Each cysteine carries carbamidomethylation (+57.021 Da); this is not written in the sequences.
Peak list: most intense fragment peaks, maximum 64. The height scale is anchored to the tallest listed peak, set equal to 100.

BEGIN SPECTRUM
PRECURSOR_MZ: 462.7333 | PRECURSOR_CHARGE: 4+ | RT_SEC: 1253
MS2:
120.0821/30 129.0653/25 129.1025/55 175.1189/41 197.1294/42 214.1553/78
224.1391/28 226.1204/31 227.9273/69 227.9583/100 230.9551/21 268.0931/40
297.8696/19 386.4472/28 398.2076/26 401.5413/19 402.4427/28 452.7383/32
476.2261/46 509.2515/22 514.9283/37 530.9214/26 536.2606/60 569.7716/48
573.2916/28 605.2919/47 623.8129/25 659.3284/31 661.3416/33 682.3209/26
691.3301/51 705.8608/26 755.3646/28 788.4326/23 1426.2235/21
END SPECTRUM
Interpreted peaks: [(175.1189, "y1"), (214.1553, "a2"), (224.1391, "b2-H2O"), (226.1204, "internal PQ"), (452.7383, "y7++"), (476.2261, "y3"), (536.2606, "y14+++"), (569.7716, "y9++"), (573.2916, "y10-CH4SO++"), (605.2919, "y10++"), (659.3284, "y12-CH4SO++"), (661.3416, "y5"), (682.3209, "y12-H2O++"), (691.3301, "y12++"), (755.3646, "y13++")]
Sequences that fit:
1. QIPQATASM[+15.9949]KDGKWDR [firm, 99%]
Mods: oxidation on M9
Elemental formula: C78H126N24O26S
Mass error: +2.4 ppm
Intensity explained: 47%
Bond coverage: 9 of 15
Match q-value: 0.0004
Measured neutral mass: 1846.904 Da
Order not fixed by the main ion series: Q1-I2, A5-T6, S8-M9, K10-D11, G12-K13, W14-D15

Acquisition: Species listed for the study: Mus musculus and Heterocephalus glaber. Experimental condition: extract: in-gel tryptic digest. Proteolysis was carried out with trypsin. Instrument and fragmentation method: Orbitrap Exploris 480, HCD.